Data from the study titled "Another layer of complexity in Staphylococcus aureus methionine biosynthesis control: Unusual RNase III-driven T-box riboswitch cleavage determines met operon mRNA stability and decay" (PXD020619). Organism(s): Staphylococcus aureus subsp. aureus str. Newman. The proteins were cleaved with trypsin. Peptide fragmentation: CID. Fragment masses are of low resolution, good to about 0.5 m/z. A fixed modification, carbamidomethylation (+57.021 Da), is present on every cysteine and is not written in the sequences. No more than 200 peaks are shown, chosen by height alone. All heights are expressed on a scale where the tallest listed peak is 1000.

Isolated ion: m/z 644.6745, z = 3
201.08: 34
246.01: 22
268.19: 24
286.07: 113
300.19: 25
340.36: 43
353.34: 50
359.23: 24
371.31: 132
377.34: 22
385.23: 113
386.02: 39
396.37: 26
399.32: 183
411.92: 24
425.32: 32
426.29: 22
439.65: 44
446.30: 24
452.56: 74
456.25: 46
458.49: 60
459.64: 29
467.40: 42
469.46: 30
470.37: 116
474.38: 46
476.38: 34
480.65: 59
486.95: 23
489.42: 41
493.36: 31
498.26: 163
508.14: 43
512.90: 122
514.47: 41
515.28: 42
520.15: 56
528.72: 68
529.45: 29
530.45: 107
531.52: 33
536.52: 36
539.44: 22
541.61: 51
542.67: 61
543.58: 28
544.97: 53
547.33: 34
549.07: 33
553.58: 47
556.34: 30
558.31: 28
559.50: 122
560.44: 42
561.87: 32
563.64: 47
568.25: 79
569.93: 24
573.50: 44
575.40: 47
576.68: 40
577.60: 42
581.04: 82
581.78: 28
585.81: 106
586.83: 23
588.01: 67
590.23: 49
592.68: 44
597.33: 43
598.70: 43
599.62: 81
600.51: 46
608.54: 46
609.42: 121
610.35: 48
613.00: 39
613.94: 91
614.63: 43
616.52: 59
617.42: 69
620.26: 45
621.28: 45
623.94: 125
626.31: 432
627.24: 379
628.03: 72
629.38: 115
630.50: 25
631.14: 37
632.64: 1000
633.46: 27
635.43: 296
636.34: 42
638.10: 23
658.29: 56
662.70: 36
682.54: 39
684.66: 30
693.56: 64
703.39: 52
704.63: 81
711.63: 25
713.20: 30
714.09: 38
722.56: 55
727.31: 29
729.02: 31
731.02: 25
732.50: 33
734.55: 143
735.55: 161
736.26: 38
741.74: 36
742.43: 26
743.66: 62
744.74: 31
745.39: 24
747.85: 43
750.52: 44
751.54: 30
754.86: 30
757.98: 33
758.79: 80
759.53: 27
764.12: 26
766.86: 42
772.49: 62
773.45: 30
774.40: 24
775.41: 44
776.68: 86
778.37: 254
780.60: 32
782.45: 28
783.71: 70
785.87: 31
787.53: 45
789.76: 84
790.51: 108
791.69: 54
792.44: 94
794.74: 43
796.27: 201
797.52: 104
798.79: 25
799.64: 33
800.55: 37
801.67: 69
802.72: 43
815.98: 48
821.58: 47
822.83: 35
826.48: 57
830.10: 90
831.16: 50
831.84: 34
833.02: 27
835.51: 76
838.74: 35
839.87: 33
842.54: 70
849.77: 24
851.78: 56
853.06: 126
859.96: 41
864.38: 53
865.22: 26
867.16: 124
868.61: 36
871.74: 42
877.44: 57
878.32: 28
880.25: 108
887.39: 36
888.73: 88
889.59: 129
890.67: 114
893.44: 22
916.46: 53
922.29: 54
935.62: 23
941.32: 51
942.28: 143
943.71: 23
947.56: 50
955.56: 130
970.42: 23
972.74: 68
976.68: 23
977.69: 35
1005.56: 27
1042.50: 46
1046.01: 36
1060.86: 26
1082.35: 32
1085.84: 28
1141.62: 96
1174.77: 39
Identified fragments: 353.34 -> y3 | 399.32 -> b7²⁺ | 470.37 -> b4 | 512.90 -> b10-H2O²⁺ | 559.50 -> y10-H2O²⁺ | 629.38 -> y5 | 630.50 -> y5 iso1 | 790.51 -> b14²⁺ | 797.52 -> b7 | 889.59 -> b16²⁺ or y16-H2O²⁺ | 955.56 -> b9 | 977.69 -> y8
Assignment: K[Label:13C(6)15N(2)]GFEVLDGTSFNEFVVK[Label:13C(6)15N(2)], near certain, 98%
Elemental formula: C77[13C]12H134N16[15N]4O27
Precursor mass error: +0.3 ppm
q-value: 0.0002
Source protein: Probable glycine dehydrogenase (decarboxylating) subunit 1 (gcvPA, P64217)
Position in protein: 373-389
Precursor neutral mass: 1931.002 Da
Order not fixed by the main ion series: K1-E4, V5-D7, G8-T9, S10-N12, E13-F14, V15-K17